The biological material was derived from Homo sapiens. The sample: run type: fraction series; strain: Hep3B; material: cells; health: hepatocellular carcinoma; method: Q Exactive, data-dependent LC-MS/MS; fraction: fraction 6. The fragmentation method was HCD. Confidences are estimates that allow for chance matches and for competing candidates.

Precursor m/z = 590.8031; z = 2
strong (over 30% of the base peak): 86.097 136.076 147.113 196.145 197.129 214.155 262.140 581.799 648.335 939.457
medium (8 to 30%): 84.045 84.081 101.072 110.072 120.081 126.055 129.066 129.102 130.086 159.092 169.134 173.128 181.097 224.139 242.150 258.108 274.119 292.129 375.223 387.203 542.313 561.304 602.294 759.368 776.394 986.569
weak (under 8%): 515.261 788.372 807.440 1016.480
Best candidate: QIYQSWLDK
Confidence: 0.99
Mods: none
Chemical formula: C55H81N13O16
Error: -0.7 ppm
Intensity explained: 76%
From protein: Protein RER1 (RER1, O15258)
Protein positions: 27-35
Organism: Homo sapiens
Order not shown by the fragments: Q1-I2
Annotation: {"84.045": "Q-17 immonium", "84.081": "K-17 immonium", "86.097": "L/I immonium", "101.072": "a1", "129.102": "y1-18", "130.086": "y1-17", "136.076": "Y immonium", "147.113": "y1", "159.092": "W immonium", "214.155": "a2", "224.139": "b2-18", "242.150": "b2", "262.140": "y2", "274.119": "int(SW)", "292.129": "int(YQ)", "375.223": "y3", "387.203": "b3-18", "515.261": "b4-18", "561.304": "y4", "581.799": "precursor-18^2+", "602.294": "b5-18", "648.335": "y5", "759.368": "y6-17", "776.394": "y6", "788.372": "b6-18", "939.457": "y7", "1016.480": "b8-18"}